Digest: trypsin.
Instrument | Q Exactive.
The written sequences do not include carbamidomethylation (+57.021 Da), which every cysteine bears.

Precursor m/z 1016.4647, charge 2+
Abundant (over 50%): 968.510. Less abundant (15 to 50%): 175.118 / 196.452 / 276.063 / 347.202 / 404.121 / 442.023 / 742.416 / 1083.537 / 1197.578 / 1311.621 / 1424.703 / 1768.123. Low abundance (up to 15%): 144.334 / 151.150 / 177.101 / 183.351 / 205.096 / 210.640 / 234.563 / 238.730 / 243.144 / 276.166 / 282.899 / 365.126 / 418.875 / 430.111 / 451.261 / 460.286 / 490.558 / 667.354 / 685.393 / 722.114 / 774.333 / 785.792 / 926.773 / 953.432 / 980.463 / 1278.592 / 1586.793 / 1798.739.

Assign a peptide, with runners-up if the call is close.
GFCDQLNNDPEGPQLATR
Confidence: 99%

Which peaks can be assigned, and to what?
175.118 is y1 | 177.101 is a2 | 205.096 is b2 | 276.063 is internal-CD | 276.166 is y2 | 347.202 is y3 | 365.126 is b3 | 404.121 is internal-CDQ | 460.286 is y4 | 685.393 is y6 | 742.416 is y7 | 968.510 is y9 | 1083.537 is y10 | 1197.578 is y11 | 1311.621 is y12 | 1424.703 is y13

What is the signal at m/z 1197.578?
Identity of m/z 1197.578: y11 - the last 11 residues (NDPEGPQLATR), charge 1+.

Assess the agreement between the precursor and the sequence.
With a calculated m/z of 1016.4631, the error comes to +1.6 ppm.

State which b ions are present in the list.
b2 and b3.

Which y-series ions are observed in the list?
y1, y2, y3, y4, y6, y7, y9, y10, y11, y12 and y13.